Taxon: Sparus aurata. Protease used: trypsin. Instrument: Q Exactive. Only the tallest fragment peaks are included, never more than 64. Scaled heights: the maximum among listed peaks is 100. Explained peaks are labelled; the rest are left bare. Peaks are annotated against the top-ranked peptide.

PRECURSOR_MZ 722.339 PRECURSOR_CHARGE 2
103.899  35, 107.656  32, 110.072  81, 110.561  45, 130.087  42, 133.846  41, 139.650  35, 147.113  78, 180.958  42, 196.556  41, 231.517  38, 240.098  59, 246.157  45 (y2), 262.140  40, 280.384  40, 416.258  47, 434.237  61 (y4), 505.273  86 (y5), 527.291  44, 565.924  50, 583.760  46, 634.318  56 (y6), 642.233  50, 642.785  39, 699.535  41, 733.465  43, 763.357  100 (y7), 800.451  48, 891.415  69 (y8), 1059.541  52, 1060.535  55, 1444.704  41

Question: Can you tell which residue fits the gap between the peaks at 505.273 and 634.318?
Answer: The separation is 129.045, consistent with glutamate (E) at residue mass 129.043.

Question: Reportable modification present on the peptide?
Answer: Yes. Present: cyclisation to pyroglutamate on the N-terminus.

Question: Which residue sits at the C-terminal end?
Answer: That is arginine (R).

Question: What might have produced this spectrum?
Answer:
1) (-17.03)-QLAEQQEEASTAR: 99%

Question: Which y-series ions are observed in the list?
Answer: y2, y4, y5, y6, y7 and y8.

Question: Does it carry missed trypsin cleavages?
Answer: Missed sites: 0.

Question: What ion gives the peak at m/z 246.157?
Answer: m/z: 246.157 | Ion: y2 | Description: the last 2 residues (AR), charge 1+

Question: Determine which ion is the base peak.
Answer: The peak at m/z 763.357 is y7: the last 7 residues (EEASTAR), charge 1+.